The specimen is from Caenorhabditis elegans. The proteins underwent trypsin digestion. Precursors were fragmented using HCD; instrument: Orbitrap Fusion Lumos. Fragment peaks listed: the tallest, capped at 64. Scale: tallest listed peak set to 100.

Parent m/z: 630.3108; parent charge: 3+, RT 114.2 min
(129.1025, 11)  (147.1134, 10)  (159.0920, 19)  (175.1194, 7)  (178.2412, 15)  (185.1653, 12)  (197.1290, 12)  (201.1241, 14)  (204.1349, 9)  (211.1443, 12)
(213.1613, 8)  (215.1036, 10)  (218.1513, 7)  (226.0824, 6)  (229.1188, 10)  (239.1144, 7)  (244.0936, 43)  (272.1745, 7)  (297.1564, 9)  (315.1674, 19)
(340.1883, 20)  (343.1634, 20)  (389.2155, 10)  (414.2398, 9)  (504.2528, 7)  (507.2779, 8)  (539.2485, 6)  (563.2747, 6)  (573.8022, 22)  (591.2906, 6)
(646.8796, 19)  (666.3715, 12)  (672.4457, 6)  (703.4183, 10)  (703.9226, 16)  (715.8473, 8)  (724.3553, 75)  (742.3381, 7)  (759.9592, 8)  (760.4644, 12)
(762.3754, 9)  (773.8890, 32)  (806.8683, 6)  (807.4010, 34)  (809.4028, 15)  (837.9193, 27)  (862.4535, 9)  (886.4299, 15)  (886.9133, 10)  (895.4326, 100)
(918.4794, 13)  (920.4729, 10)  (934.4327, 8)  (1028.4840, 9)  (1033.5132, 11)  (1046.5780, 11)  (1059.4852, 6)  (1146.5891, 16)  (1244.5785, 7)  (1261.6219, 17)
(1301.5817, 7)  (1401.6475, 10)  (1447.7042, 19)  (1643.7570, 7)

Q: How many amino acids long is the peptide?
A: Residues: 17.

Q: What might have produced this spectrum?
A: VN[Deamidated]GAVWDLDRPFEGNAK - 0.99

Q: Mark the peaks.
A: y1-H2O 129.10; y1 147.11; immonium W 159.09; y2-NH3 201.12; b2 215.10; y2 218.15; internal DL 229.12; internal N[Deamidated]GA 244.09; y3-NH3 315.17; b4 343.16; y4 389.22; y10++ 573.80; y12-NH3++ 715.85; y12++ 724.36; y7 762.38; y13++ 773.89; y14++ 809.40; y15++ 837.92; y16-H2O++ 886.43; y16-NH3++ 886.91; y16++ 895.43; y8 918.48; y9 1033.51; y10 1146.59; y11 1261.62; y12 1447.70